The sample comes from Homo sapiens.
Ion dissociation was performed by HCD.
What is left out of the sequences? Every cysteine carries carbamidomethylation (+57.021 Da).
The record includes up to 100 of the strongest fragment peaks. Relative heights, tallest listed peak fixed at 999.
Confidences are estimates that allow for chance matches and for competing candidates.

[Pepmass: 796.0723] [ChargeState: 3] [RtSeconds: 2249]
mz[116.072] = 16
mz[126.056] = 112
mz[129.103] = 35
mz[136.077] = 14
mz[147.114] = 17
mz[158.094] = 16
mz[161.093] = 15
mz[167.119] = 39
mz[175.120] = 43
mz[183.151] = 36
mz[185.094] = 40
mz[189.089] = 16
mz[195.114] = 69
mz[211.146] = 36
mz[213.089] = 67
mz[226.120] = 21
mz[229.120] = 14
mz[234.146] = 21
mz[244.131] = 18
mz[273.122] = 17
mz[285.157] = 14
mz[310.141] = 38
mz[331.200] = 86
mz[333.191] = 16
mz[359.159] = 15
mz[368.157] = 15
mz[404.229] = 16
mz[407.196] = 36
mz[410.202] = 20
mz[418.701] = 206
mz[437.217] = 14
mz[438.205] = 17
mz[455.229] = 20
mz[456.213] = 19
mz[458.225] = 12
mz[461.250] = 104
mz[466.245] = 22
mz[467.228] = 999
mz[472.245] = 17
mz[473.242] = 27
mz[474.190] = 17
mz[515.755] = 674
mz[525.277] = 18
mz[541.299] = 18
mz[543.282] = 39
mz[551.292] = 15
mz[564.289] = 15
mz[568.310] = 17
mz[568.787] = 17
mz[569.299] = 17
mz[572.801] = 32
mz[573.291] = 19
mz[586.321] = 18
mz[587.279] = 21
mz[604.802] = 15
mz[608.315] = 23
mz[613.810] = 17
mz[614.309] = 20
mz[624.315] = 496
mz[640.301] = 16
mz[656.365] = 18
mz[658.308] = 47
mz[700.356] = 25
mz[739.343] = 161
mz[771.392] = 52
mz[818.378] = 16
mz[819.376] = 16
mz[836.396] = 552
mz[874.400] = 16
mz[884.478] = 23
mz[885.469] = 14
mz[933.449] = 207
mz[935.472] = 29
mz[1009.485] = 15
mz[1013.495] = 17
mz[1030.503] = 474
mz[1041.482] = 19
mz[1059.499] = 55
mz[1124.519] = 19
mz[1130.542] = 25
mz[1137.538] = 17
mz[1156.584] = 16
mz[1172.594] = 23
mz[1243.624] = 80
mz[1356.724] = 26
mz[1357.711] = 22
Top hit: STGNLLDKDDLAIPPPDYGAASR
Confidence: 99%
Mods: none
Backbone bonds with an ion: 15 of 22
Source protein: BAR/IMD domain-containing adapter protein 2 (BAIAP2, Q9UQB8)
Residues: 454-476
Taxon: Homo sapiens
Precursor neutral mass: 2385.195 Da
Residues the ladder does not order: S1-T2, G3-L5, D7-D10, A21-S22
Fragment annotation: 175.120 [y1], 333.191 [y3], 404.229 [y4], 461.250 [y5], 624.315 [y6], 739.343 [y7], 836.396 [y8], 418.701 [y8²⁺], 933.449 [y9], 467.228 [y9²⁺], 1030.503 [y10], 515.755 [y10²⁺], 189.089 [b2], 473.242 [b5], 586.321 [b6], 1059.499 [b10], 1172.594 [b11], 1243.624 [b12], 158.094 [y1-NH3], 818.378 [y8-H2O], 819.376 [y8-NH3], 458.225 [y9-H2O²⁺], 455.229 [b5-H2O], 456.213 [b5-NH3], 568.310 [b6-H2O], 569.299 [b6-NH3], 161.093 [a2], 167.119 [internal PP-CO], 183.151 [internal IP-CO], 185.094 [internal PD-CO], 195.114 [internal PP], 211.146 [internal IP], 213.089 [internal PD], 229.120 [internal LD], 244.131 [internal DK], 273.122 [internal TGN], 285.157 [internal GNL], 310.141 [internal PPD], 359.159 [internal DKD], 407.196 [internal PPPD], 472.245 [internal LDKD], 474.190 [internal DKDD], 136.077 [imm Y]